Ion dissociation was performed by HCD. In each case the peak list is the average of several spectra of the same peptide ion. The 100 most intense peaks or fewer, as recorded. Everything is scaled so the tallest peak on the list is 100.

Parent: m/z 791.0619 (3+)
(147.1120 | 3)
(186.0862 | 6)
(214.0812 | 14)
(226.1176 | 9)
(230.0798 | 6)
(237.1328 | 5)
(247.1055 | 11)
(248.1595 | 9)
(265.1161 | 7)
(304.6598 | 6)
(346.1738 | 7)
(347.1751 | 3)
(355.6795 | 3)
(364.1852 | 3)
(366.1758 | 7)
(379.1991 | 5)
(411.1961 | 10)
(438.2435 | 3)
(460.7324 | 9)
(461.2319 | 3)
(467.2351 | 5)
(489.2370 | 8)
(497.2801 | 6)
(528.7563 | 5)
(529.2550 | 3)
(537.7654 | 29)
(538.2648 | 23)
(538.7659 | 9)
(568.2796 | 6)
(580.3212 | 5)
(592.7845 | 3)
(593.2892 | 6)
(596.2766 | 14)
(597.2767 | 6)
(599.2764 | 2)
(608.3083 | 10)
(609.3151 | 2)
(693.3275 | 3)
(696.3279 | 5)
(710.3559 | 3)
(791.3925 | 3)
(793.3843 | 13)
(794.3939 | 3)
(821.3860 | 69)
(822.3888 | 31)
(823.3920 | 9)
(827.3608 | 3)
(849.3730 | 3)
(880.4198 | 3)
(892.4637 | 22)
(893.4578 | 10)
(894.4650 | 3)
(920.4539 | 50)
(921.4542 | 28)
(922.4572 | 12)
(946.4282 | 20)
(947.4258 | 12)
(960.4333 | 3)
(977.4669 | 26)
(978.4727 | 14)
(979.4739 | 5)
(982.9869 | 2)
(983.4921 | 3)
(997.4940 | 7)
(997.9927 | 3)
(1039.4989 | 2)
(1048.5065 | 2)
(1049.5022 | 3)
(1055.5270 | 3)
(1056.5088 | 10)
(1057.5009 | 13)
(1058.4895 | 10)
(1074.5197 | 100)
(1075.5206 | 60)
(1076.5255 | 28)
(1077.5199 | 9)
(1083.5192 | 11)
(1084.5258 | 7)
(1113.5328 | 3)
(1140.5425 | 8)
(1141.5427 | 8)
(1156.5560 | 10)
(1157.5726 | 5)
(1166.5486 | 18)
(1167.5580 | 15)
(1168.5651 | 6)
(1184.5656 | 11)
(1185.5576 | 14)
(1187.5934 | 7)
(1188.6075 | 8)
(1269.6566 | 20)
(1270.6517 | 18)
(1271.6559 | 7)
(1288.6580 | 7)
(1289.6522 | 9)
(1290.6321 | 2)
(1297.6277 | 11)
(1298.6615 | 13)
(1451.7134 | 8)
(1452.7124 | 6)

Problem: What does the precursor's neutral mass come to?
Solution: The value is 2370.164 Da, the product of (m/z − 1.00728) and 3.

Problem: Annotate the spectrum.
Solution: 147.1120 y1, 186.0862 a2, 214.0812 b2, 226.1176 int. QP, 247.1055 int. YT-18, 248.1595 y2, 265.1161 int. YT, 346.1738 int. VYT-18, 347.1751 int. VYT-18 iso1, 364.1852 int. VYT, 379.1991 y3, 411.1961 b7^2, 438.2435 int. PPSR, 460.7324 b8^2, 461.2319 b8^2 iso1, 467.2351 b4, 489.2370 y8^2, 528.7563 y9-18^2, 529.2550 y9-18^2 iso1, 537.7654 y9^2, 538.2648 y9^2 iso1, 538.7659 y9^2 iso2, 568.2796 a5, 592.7845 b10^2, 596.2766 b5, 597.2767 b5 iso1, 599.2764 int. PSREE, 608.3083 int. PREPQ, 609.3151 int. PREPQ iso1, 693.3275 b6, 696.3279 int. PPSREE, 793.3843 y6, 794.3939 y6 iso1, 821.3860 b7, 822.3888 b7 iso1, 823.3920 b7 iso2, 880.4198 y7, 892.4637 a8, 893.4578 a8 iso1, 894.4650 a8 iso2, 920.4539 b8, 921.4542 b8 iso1, 922.4572 b8 iso2, 960.4333 y8-17, 977.4669 y8, 978.4727 y8 iso1, 979.4739 y8 iso2, 1055.5270 a9, 1056.5088 y9-18, 1057.5009 y9-17, 1058.4895 y9-17 iso1, 1074.5197 y9, 1075.5206 y9 iso1, 1076.5255 y9 iso2, 1077.5199 y9 iso3, 1083.5192 b9, 1084.5258 b9 iso1, 1156.5560 a10, 1157.5726 a10 iso1, 1166.5486 b10-18, 1167.5580 b10-18 iso1, 1168.5651 b10-18 iso2, 1184.5656 b10, 1185.5576 b10 iso1, 1187.5934 y10, 1188.6075 y10 iso1, 1288.6580 y11, 1289.6522 y11 iso1, 1451.7134 y12, 1452.7124 y12 iso1

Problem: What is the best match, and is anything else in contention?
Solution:
* G(+27.99)QPREPQVYTLPPSREEMTK: very strong, 99%